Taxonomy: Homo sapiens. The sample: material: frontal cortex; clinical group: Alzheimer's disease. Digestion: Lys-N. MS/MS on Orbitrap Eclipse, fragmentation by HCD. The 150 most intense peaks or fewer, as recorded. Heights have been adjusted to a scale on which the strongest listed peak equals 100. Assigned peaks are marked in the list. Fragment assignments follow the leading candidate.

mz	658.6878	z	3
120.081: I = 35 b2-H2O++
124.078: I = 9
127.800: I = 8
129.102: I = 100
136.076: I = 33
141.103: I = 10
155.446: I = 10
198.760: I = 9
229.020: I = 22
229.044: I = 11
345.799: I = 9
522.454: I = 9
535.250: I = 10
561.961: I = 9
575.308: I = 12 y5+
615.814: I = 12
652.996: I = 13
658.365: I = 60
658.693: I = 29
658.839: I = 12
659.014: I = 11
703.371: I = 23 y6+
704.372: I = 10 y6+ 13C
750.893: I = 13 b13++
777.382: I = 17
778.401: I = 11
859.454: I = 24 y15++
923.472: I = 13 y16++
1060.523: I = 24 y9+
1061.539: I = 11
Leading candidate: KQEISSLKDELQTALRD
Probability: 90%
Mods: none; Precursor mass error: -0.7 ppm; Backbone bonds with an ion: 6 of 16; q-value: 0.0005; Source protein: Myosin phosphatase Rho-interacting protein (MPRIP, Q6WCQ1); Protein positions: 917-933; Stretches of unproven order: E3-K8, D9-L11, A14-D17